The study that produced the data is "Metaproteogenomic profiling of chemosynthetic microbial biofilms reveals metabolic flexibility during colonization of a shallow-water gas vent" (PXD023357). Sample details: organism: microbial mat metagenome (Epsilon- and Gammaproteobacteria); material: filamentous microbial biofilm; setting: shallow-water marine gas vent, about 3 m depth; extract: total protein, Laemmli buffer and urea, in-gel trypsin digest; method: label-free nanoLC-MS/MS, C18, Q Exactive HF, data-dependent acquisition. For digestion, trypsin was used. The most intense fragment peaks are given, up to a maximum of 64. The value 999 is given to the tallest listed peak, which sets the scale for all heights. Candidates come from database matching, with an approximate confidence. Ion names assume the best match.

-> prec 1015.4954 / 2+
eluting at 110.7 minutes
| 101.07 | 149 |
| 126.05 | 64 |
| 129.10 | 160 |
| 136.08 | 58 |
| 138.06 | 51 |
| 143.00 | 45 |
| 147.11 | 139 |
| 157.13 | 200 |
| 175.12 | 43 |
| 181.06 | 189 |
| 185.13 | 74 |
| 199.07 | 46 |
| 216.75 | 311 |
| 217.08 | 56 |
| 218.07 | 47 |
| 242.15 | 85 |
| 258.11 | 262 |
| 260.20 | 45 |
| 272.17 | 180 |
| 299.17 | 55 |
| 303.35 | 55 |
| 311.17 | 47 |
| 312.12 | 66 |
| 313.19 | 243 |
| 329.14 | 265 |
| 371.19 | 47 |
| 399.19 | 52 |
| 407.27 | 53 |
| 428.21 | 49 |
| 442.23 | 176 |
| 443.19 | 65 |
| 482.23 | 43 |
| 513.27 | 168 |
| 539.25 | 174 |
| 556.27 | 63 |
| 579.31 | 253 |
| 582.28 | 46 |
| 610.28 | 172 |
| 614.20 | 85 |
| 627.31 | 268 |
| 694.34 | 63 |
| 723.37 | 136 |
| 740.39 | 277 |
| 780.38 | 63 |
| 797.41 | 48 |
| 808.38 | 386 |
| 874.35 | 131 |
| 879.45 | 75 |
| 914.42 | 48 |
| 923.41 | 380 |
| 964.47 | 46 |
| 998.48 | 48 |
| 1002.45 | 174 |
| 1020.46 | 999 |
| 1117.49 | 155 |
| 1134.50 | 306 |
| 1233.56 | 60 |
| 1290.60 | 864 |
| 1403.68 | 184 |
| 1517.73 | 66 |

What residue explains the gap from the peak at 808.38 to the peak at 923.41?
A residue mass of 115.03, that of asparagine (N) with deamidation, matches the observed gap of 115.03.

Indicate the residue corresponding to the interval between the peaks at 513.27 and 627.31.
The residue matching the gap of 114.04 is asparagine (N), residue mass 114.04.

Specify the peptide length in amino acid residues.
The peptide has 19 residues.

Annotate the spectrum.
1020.46 is y9; 1290.60 is y12; 808.38 is y7; 923.41 is y8; 1134.50 is y10; 740.39 is b7; 627.31 is b6; 329.14 is int. QEA; 258.11 is int. QE; 579.31 is y5; 313.19 is b3; 157.13 is a2; 1403.68 is y13; 442.23 is b4; 1002.45 is y9-H2O; 610.28 is b6-NH3; 513.27 is b5; 129.10 is y1-H2O; 1117.49 is y10-NH3; 101.07 is imm(Q); 147.11 is y1; 723.37 is b7-NH3; 242.15 is int. IQ; 614.20 is int. PN(+0.98)NDGD; 879.45 is b9-NH3; 185.13 is b2; 1517.73 is y14; 443.19 is int. QEAN; 694.34 is y6; 780.38 is b8-NH3; 1233.56 is y11; 299.17 is int. ANI; 407.27 is y3; 428.21 is int. EANI; 914.42 is y17-H2O++; 797.41 is b8; 371.19 is int. IQE; 311.17 is int. VNP; 260.20 is y2

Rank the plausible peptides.
AIQEANIGVNPN(+0.98)NDGDFIK (90%); alternatively AIQEANIGVNPNN(+0.98)DGDFIK (5%)

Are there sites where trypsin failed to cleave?
Missed sites: 0.

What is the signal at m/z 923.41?
That's y8 at m/z 923.41, in other words the last 8 residues (NNDGDFIK), charge 1+.